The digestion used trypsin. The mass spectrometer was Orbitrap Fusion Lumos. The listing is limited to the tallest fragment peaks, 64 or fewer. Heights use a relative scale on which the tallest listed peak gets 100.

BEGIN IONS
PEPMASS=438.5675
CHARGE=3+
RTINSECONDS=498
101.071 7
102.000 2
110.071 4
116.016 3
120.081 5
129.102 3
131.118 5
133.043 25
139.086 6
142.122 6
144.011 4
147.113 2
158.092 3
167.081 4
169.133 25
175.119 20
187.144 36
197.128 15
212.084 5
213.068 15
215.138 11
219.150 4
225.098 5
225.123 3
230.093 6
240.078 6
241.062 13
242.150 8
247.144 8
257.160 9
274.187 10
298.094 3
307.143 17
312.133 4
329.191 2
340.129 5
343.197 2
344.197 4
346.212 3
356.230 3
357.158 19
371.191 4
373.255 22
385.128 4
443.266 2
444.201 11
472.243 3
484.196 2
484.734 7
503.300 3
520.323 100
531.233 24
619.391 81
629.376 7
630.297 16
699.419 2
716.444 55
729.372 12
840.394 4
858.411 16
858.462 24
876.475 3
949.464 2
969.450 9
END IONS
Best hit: ITLQEVVSHC(+57.02)K [firm]
Calculated mass: 1312.6809 Da; Bonds covered: 8 of 10; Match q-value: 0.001; Precursor neutral mass: 1312.681 Da; Residues the ladder does not order: I1-T2, L3-Q4
Fragment annotation: Q immonium 101.071, H immonium 110.071, y1-H2O+ 129.102, C(cam) immonium 133.043, y1+ 147.113, a2+ 187.144, b2-H2O+ 197.128, b2+ 215.138, y2+ 307.143, internal TLQ 343.197, internal LQE 371.191, internal SHC(+57.02) 385.128, y3+ 444.201, internal VSHC(+57.02) 484.196, y8-H2O++ 484.734, y4+ 531.233, y5+ 630.297, y6+ 729.372, y7-H2O+ 840.394, y7+ 858.411, y8-NH3+ 969.450